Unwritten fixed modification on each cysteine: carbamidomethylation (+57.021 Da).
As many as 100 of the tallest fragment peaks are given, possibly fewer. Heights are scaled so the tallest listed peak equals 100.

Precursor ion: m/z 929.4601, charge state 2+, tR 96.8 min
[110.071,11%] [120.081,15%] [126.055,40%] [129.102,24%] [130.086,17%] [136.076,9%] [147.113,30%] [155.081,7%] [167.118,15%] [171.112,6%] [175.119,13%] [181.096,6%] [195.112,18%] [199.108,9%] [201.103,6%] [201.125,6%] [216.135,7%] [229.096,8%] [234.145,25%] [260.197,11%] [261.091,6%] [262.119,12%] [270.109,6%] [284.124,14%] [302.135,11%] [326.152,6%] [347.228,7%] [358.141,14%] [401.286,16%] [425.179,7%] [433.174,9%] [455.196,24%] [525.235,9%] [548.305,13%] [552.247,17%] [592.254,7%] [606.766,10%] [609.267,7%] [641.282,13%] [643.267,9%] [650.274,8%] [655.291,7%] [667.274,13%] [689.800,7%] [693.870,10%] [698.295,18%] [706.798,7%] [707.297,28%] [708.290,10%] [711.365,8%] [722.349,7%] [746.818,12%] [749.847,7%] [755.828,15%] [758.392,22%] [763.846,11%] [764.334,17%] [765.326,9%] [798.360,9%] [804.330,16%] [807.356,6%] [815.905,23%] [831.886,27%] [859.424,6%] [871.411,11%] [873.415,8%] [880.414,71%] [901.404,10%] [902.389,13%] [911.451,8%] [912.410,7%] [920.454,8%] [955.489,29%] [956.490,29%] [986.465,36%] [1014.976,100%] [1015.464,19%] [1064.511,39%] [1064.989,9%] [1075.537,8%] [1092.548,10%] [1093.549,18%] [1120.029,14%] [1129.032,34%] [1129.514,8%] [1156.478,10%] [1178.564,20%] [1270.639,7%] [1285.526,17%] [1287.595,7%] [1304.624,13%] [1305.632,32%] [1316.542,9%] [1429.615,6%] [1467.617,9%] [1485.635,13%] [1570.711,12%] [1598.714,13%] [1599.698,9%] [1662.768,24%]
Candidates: {"FNYMAEREDELSLIK": "90%"}
Molecular formula: C82H128N20O27S
Calculated monoisotopic mass: 1856.8978 Da
Bond coverage: 8 of 14
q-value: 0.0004
Protein match: SH2/SH3 adapter protein Nck1 (Nck1, Q99M51)
Position in protein: 115-129
Organism: Mus musculus
Residues the ladder does not order: F1-N2, M4-R7, E8-D9, L11-S12
Assignments: 120.081 immonium F | 129.102 y1-H2O | 130.086 y1-NH3 | 136.076 immonium Y | 147.113 y1 | 260.197 y2 | 262.119 b2 | 425.179 b3 | 643.267 b10 2+ | 912.410 b7 | 920.454 prec-H2O 2+ | 1156.478 b9 | 1285.526 b10 | 1467.617 b12-H2O | 1485.635 b12 | 1598.714 b13

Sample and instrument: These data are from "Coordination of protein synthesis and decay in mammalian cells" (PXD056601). Sample: Mus musculus. Proteins were subjected to digestion with trypsin. Fragment spectra were generated by HCD and measured on Orbitrap Exploris 480.